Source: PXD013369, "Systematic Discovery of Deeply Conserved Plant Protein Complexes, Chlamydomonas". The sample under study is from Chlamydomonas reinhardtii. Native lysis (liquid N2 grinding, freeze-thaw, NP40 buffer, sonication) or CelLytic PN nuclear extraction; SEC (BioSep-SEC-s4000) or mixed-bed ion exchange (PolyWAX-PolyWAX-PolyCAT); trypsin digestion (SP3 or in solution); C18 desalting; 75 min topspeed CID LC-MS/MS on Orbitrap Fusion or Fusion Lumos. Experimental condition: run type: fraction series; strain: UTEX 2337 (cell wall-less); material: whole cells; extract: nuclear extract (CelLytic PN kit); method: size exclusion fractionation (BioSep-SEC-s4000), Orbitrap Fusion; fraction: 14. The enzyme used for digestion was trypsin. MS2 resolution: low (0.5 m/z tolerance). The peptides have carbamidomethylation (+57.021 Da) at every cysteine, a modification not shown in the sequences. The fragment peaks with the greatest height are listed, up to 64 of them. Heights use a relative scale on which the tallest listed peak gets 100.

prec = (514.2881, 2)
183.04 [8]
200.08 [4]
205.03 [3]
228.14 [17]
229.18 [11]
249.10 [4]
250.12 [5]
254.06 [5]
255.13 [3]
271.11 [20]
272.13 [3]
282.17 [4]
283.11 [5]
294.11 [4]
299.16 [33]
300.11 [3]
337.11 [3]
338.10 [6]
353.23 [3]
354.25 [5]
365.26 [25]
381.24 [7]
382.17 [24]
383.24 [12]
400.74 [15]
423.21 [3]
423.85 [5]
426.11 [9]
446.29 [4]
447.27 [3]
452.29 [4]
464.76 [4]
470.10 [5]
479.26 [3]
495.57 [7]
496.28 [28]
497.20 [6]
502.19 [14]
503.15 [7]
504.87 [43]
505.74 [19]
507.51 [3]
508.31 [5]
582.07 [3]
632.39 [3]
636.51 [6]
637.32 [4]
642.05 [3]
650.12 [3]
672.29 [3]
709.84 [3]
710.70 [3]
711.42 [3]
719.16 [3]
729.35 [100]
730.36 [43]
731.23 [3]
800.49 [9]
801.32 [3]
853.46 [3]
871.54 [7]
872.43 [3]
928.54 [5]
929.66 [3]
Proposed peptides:
1. VGAAPWSALR - confident
Mods: none; Chemical formula: C47H74N14O12; Precursor mass error: +0.6 ppm; Intensity explained: 55%; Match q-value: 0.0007; Organism: Chlamydomonas reinhardtii; Observed mass: 1026.562 Da; Order taken from the database: S7-R10
Peaks accounted for: y6 729.35, y6 M+1 730.36, p-H2O++ 504.87, b4 299.16, y6++ 365.26, a4 or y2-NH3 271.11, b3 228.14, y7++ 400.74, y7 800.49, y8 871.54, y9 928.54, y4 446.29, a3 200.08, y9++ 464.76, y5 632.39, y8 M+1 872.43, y9 M+1 929.66, y6-H2O 711.42, y7 M+1 801.32